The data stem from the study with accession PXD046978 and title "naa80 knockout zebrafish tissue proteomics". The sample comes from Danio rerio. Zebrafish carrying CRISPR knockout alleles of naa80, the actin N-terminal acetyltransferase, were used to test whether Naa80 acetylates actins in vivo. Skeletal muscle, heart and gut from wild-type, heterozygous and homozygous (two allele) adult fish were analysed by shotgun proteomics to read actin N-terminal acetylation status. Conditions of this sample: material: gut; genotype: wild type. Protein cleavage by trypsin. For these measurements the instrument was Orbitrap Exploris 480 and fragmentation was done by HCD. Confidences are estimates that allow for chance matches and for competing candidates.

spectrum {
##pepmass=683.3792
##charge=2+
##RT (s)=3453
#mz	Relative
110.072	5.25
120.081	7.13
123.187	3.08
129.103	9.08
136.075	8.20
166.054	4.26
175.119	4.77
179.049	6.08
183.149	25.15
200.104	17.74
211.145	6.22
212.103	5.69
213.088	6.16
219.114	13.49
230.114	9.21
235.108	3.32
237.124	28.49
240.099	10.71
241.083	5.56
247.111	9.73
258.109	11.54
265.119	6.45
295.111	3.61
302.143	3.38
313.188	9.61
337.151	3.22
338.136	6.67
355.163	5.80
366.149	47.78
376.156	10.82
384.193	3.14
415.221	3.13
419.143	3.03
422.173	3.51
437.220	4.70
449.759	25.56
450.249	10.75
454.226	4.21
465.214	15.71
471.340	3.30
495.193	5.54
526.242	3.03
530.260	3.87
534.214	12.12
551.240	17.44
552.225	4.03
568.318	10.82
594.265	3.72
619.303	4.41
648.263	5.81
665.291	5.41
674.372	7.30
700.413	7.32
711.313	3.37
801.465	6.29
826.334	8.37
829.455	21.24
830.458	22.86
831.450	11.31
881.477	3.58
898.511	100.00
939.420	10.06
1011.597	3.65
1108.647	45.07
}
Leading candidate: QEPIPTGQLVQR
Conf.: secure
Alternatives: none
Modifications: none
Monoisotopic mass: 1364.7412 Da
Precursor mass error: +1.9 ppm
Share of listed intensity explained: 37%
Cleavages seen: 6 of 11
Measured neutral mass: 1364.744 Da
What each peak is: 898.51 y8, 1108.65 y10, 449.76 y8²⁺, 258.11 b2, 240.10 b2-H2O, 230.11 a2, 700.41 y6, 674.37 prec-H2O²⁺, 338.14 b3-NH3, 801.47 y7, 355.16 b3, 241.08 b2-NH3, 175.12 y1, 1011.60 y9, 881.48 y8-NH3, 337.15 b3-H2O